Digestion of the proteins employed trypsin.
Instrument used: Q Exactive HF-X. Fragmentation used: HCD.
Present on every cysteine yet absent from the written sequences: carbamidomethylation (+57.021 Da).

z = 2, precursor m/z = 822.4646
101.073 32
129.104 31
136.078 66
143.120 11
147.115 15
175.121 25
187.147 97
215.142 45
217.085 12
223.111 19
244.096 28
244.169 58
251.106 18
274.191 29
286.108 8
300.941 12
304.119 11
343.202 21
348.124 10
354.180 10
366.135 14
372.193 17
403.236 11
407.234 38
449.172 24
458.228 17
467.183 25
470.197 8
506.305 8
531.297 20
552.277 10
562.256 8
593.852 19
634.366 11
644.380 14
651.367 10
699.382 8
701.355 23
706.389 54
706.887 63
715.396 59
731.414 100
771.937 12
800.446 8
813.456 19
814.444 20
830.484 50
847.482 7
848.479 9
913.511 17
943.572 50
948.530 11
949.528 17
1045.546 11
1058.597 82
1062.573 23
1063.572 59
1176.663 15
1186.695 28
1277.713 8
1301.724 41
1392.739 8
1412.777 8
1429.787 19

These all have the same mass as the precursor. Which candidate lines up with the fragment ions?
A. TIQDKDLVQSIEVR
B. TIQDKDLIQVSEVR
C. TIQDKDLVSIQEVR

Candidate C, TIQDKDLVSIQEVR.

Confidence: high
Peaks accounted for:
m/z 731.414: y6
m/z 187.147: a2
m/z 1058.597: y9
m/z 706.887: y12-NH3++
m/z 715.396: y12++
m/z 706.389: y12-H2O++
m/z 830.484: y7
m/z 943.572: y8
m/z 215.142: b2
m/z 1301.724: y11
m/z 407.234: y7-NH3++
m/z 101.073: imm. Q
m/z 274.191: y2
m/z 244.096: internal QD
m/z 1186.695: y10
m/z 175.121: y1
m/z 701.355: b6
m/z 343.202: b3
m/z 814.444: b7
m/z 531.297: y4
m/z 813.456: precursor-H2O++
m/z 593.852: y10++
m/z 1429.787: y12
m/z 458.228: b4
m/z 913.511: b8
m/z 372.193: internal QDK
m/z 644.380: y5
m/z 771.937: y13++
m/z 403.236: y3
m/z 651.367: y11++
Apparently also in the isolation window: YSDTINTNVQVYPK, charge 2, m/z 821.42; its peaks: y1 147.115, y2 244.169, b2 251.106, b3 366.135, b4 467.183, y4 506.305, y5 634.366, y7 847.482, y8 948.530, y9 1062.573